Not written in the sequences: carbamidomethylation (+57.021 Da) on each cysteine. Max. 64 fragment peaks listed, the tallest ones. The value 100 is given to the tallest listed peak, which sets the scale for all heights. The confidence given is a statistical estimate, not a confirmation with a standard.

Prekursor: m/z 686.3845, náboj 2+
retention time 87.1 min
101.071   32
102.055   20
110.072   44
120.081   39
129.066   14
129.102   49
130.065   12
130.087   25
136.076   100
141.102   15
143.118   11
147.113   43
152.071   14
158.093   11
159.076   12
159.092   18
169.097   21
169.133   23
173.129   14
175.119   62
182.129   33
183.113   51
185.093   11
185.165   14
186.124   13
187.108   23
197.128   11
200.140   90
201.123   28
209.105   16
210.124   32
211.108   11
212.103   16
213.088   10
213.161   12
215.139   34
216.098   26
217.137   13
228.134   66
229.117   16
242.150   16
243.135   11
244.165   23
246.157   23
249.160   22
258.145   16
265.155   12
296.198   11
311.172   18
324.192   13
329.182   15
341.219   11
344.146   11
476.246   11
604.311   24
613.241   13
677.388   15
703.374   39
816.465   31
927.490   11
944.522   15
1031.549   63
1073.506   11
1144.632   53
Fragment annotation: 101.071 -> a1, 102.055 -> Imm-E, 158.093 -> y1-NH3, 175.119 -> y1, 200.140 -> a2, 210.124 -> b2-H2O, 211.108 -> b2-NH3, 228.134 -> b2, 246.157 -> y2, 311.172 -> int(ISQ-H2O), 324.192 -> b3-NH3, 329.182 -> int(ISQ), 341.219 -> b3, 476.246 -> y4, 604.311 -> y5, 677.388 -> prec-H2O(2+), 703.374 -> y6, 816.465 -> y7, 927.490 -> y8-NH3, 944.522 -> y8, 1031.549 -> y9, 1144.632 -> y10
Likeliest peptide: QVISQLVQTEAR
Confidence: high, 99%
Lower-ranked matches: none
PTMs: none; Formula: C58H102N18O20; Calculated mass: 1370.7518 Da; Precursor error: +1.9 ppm; Intensity explained: 42%; Bonds covered: 9 of 11; Observed mass: 1370.754 Da; Stretches of unproven order: Q1-V2, T9-E10

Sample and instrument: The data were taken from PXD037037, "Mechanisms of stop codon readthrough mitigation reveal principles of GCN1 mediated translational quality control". The study covers Caenorhabditis elegans and Homo sapiens. Digestion was done with trypsin. How were the spectra acquired? On Q Exactive HF, using HCD.